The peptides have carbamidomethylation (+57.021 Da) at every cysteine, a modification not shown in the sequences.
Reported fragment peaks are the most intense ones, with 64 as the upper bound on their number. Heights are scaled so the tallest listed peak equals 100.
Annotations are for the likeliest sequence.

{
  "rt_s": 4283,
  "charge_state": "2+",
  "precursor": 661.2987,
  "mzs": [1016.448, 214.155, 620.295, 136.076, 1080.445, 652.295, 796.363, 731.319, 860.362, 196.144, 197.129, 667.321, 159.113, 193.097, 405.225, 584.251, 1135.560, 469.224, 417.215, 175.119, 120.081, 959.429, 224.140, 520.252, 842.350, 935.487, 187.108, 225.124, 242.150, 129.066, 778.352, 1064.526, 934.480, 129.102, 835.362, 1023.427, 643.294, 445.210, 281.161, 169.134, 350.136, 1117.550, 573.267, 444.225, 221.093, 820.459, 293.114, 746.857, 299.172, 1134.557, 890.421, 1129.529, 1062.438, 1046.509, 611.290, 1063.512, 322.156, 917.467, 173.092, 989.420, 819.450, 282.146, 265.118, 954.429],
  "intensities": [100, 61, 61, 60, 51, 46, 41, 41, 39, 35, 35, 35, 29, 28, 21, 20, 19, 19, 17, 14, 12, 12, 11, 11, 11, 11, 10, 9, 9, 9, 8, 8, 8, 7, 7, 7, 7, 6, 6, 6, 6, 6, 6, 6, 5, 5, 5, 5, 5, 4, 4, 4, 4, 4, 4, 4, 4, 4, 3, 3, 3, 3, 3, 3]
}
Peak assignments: 120.081 (imm. F); 136.076 (imm. Y); 175.119 (y1); 193.097 (GY-CO internal); 214.155 (a2); 221.093 (GY internal); 224.140 (b2-H2O); 225.124 (b2-NH3); 242.150 (b2); 265.118 (YE-CO internal); 281.161 (b3-H2O); 282.146 (b3-NH3); 293.114 (YE internal); 299.172 (b3); 322.156 (y2); 350.136 (GYE internal); 405.225 (y3-CH4SO); 444.225 (b4-H2O); 445.210 (b4-NH3); 469.224 (y3); 520.252 (y4-CH4SO); 573.267 (b5-H2O); 584.251 (y4); 652.295 (parent-H2O(2+)); 667.321 (y5-CH4SO); 731.319 (y5); 796.363 (y6-CH4SO); 835.362 (b7-H2O); 842.350 (y6-H2O); 860.362 (y6); 959.429 (y7-CH4SO); 1016.448 (y8-CH4SO); 1023.427 (y7); 1062.438 (y8-H2O); 1080.445 (y8); 1129.529 (y9-CH4SO)
Match: QIGYEFDFM(ox)R
Certainty: very high, 99%
Elemental formula: C60H84N14O18S; Monoisotopic mass: 1320.5809 Da; Precursor mass error: +1.5 ppm; Matched intensity: 69%; Bond coverage: 8 of 9; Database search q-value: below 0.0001; Observed mass: 1320.583 Da; Order taken from the database: Q1-I2

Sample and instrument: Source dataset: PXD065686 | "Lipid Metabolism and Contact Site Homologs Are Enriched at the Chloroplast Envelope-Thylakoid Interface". The sample material stems from Lathyrus oleraceus. The study asks how lipids move from the chloroplast envelope to the thylakoid membrane, testing for direct membrane contacts. Pea chloroplast membranes were split into inner envelope and thylakoid fractions and then separated on continuous sucrose gradients. Serial gradient fractions were profiled by proteomics to find proteins enriched in an intermediate-density membrane population. Conditions of this sample: material: chloroplast membrane fraction; extract: sucrose gradient membrane fraction, in-gel tryptic digest. Protein cleavage by trypsin. Mass spectrometer: Orbitrap Eclipse.